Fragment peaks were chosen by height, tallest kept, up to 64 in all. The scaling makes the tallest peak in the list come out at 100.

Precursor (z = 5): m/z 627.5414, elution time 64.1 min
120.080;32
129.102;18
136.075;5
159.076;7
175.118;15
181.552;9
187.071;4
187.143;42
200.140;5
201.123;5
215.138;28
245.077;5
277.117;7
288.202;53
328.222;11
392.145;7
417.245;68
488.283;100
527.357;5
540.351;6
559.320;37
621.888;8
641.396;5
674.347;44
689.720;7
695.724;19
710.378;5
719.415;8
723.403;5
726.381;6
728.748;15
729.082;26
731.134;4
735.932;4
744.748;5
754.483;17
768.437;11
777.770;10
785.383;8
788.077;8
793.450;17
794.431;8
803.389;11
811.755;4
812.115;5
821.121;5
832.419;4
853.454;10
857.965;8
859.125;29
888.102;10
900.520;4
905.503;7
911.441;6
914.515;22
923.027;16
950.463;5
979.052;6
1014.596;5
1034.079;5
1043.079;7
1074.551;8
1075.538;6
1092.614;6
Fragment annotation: 175.12 y1 | 288.20 y2 | 417.25 y3 | 488.28 y4 | 559.32 y5 | 674.35 y6 | 803.39 y7 | 950.46 y8 | 710.38 y12^2+ | 832.42 y14^2+ | 215.14 b2 | 328.22 b3 | 527.36 b5 | 641.40 b6 | 754.48 b7 | 1014.60 b9 | 735.93 b13^2+ | 793.45 b14^2+ | 857.97 b15^2+ | 914.52 b16^2+ | 1043.08 b18^2+ | 695.72 b18^3+ | 1092.61 b19^2+ | 728.75 b19^3+ | 777.77 b20^3+ | 859.13 b22^3+ | 785.38 y7-H2O | 905.50 b16-H2O^2+ | 1034.08 b18-H2O^2+ | 187.14 a2 | 159.08 int DA-CO | 187.07 int DA | 200.14 int AK | 201.12 int VT | 245.08 int DE | 277.12 int FE | 392.15 int FED | 120.08 imm(F) | 136.08 imm(Y) | 729.08 b19^3+ 13C
Interpretation: TLLAKNLPYKVTQDELKEVFEDAAEIR
Certainty: confident, 99%
Mods: none
Precursor error: -0.0 ppm
Intensity explained: 79%
Bond coverage: 19 of 26
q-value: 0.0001
Species: Homo sapiens
Precursor neutral mass: 3132.671 Da
Residues whose order the peaks leave open: T1-L2, A4-K5, P8-Y9, K10-Q13, K17-E18

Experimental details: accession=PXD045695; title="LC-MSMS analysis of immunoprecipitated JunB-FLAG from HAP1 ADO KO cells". Organism: Homo sapiens. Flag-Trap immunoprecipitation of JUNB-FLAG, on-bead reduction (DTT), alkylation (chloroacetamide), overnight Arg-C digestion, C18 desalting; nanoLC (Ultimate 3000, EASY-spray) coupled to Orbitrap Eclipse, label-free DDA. Instrument: Orbitrap Eclipse, HCD.